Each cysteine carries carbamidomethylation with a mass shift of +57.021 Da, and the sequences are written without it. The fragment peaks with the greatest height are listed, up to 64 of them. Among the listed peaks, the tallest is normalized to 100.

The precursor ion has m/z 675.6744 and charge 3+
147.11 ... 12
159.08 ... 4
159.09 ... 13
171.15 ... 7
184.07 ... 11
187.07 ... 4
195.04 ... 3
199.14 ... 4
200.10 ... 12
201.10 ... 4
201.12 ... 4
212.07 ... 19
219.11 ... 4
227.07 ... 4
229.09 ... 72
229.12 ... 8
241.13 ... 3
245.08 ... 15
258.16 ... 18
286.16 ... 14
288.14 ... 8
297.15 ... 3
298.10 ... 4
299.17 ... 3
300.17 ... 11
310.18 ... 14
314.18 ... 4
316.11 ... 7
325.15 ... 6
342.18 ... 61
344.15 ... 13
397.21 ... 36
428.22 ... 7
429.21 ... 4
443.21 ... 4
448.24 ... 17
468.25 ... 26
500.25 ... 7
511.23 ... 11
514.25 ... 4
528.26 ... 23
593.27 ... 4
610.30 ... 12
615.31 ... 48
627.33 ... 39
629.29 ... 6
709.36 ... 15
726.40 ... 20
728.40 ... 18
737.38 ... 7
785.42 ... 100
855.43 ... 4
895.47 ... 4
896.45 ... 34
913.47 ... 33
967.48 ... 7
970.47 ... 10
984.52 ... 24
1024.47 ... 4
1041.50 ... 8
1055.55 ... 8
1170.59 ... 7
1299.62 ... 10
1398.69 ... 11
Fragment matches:
785.42,y7
229.09,b2
342.18,b3
615.31,y5
627.33,b5
397.21,y3
896.45,y8-NH3
913.47,y8
468.25,y4
984.52,y9
528.26,b4
726.40,b6
212.07,b2-NH3
728.40,y6
258.16,internal WV-CO
448.24,y8-H2O++
245.08,internal ED
709.36,b6-NH3
310.18,y2
286.16,internal WV
344.15,internal VED
159.09,immonium W
200.10,internal AQ
147.11,y1
610.30,b5-NH3
1398.69,y13
511.23,b4-NH3
300.17,internal IW
970.47,b8
1299.62,y12
1055.55,y10
1041.50,b9
229.12,internal VE
1170.59,y11
316.11,internal EDA
967.48,y9-NH3
171.15,internal VV-CO
325.15,b3-NH3
227.07,internal ED-H2O
187.07,internal DA
1024.47,b9-NH3
314.18,a3
895.47,y8-H2O
298.10,internal EDA-H2O
201.10,a2
199.14,internal VV
443.21,internal VVED
159.08,internal AS
201.12,internal VE-CO
219.11,internal FA
855.43,b7
299.17,internal QGI
Proposed peptides:
1. NNIWVVEDAAQGIFASYK | 99%
Modifications: none
Monoisotopic mass: 2024.0003 Da
Mass error: +0.5 ppm
Share of listed intensity explained: 93%
Bond coverage: 16 of 17
Observed mass: 2024.001 Da
Order not fixed by the main ion series: none

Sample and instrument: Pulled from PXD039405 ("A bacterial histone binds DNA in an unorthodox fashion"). Recorded for this sample: organism: Bdellovibrio bacteriovorus; material: cells; extract: whole cell extract; method: Q Exactive, HCD, 120 min gradient. The proteins underwent trypsin digestion. Fragment ions were generated by HCD.